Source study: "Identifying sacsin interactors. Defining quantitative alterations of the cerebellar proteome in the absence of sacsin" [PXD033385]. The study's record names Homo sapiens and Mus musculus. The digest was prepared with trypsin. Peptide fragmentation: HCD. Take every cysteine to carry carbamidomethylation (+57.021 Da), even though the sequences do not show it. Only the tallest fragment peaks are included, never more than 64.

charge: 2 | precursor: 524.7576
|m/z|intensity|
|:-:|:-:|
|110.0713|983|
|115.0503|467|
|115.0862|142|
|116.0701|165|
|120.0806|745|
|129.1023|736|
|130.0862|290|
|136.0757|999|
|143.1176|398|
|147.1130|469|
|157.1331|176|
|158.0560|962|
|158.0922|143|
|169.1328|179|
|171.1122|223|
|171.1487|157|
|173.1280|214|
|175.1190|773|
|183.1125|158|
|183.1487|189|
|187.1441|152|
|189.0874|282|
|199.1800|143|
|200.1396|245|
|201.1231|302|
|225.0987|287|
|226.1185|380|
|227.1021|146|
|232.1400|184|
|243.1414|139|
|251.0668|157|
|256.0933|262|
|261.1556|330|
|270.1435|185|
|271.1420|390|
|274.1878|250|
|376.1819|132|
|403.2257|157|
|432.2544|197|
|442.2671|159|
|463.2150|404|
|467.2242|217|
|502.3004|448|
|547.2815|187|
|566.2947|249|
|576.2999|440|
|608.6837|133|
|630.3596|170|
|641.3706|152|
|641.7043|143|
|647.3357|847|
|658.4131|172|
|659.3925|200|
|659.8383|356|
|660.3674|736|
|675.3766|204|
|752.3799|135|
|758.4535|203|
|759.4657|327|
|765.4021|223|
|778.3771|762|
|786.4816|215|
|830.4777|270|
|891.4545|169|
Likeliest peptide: [Carbamyl]-NIMALSDGGK
Confidence in the match: fairly high
Elemental formula: C42H73N13O16S
Monoisotopic mass: 1047.5019 Da
Precursor mass error: -1.2 ppm
Backbone bonds with an ion: 8 of 9
Fragment annotation: {"147.1130": "y1", "261.1556": "y3", "376.1819": "y4", "463.2150": "y5", "576.2999": "y6", "647.3357": "y7", "778.3771": "y8", "891.4545": "y9", "158.0560": "b1", "271.1420": "b2", "129.1023": "y1-18", "130.0862": "y1-17"}